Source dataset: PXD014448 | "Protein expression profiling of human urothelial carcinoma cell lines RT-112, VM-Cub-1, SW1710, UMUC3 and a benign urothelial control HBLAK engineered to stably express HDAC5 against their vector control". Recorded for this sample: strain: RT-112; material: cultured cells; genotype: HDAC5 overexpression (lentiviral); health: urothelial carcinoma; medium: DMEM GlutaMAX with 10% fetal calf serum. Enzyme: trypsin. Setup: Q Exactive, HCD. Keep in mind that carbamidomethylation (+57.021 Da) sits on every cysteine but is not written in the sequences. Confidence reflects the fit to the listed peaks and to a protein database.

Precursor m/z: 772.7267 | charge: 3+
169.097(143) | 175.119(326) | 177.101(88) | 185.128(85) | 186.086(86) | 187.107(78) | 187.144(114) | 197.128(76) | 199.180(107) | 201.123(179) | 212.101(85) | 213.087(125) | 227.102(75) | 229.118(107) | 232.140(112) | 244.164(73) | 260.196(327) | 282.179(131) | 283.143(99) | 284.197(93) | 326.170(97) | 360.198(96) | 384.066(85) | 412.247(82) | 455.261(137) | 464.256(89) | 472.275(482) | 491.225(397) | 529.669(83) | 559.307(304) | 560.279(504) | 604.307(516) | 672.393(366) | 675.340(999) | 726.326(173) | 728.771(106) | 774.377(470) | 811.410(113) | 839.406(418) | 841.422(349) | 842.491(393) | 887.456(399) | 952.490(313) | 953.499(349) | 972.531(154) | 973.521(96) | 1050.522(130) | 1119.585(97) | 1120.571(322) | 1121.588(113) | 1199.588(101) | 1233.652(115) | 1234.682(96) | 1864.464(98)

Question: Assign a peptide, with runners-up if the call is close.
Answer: (pyro)-QLHELAPSIFFYLVDAEQGR - firm

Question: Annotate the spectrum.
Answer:
169.097 → internal-AP
175.119 → y1
185.128 → internal-LA
186.086 → internal-QG
197.128 → a2
201.123 → internal-SI
232.140 → y2
282.179 → internal-LAP
360.198 → y3
491.225 → b4
560.279 → y5
604.307 → b5
675.340 → b6
774.377 → y7
841.422 → b8-H2O
887.456 → y8
1050.522 → y9
1119.585 → b10

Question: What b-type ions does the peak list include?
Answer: b4, b5, b6 and b10.

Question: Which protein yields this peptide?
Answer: ER membrane protein complex subunit 1 (EMC1, Q8N766), residues 661 to 680.

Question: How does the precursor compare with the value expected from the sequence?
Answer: Since the calculated m/z is 772.7268, the error works out to -0.2 ppm.

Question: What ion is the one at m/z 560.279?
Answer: Assignment for m/z 560.279: y5, i.e. the last 5 residues (AEQGR), charge 1+.